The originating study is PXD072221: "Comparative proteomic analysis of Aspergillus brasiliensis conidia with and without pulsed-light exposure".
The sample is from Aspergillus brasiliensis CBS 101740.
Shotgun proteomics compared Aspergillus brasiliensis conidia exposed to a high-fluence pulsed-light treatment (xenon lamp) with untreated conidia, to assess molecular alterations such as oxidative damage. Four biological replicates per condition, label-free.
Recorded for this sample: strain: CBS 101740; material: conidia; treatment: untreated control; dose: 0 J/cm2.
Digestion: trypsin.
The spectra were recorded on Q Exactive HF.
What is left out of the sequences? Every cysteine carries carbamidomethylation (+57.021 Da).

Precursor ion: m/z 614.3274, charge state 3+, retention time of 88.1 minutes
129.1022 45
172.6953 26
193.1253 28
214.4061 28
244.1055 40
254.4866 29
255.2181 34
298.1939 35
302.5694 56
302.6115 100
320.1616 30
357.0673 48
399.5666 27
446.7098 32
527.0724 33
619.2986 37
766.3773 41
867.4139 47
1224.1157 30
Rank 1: GVYLDTLLVTFVDETR
Probability: 0.90
Could also be: none
Formula: C84H133N19O27
Theoretical neutral mass: 1839.9618 Da
Share of listed intensity explained: 27%
Source protein: DNA damage-binding protein 1 (ASPBRDRAFT_122411, A0A1L9UP73)
Protein's organism: Aspergillus brasiliensis
Stretches of unproven order: G1-Y3, L4-V9, V12-R16
Peak annotations:
129.1022 45 a2
172.6953 26 n/a
193.1253 28 n/a
214.4061 28 n/a
244.1055 40 n/a
254.4866 29 n/a
255.2181 34 n/a
298.1939 35 n/a
302.5694 56 n/a
302.6115 100 n/a
320.1616 30 b3
357.0673 48 n/a
399.5666 27 n/a
446.7098 32 n/a
527.0724 33 n/a
619.2986 37 y5
766.3773 41 y6
867.4139 47 y7
1224.1157 30 n/a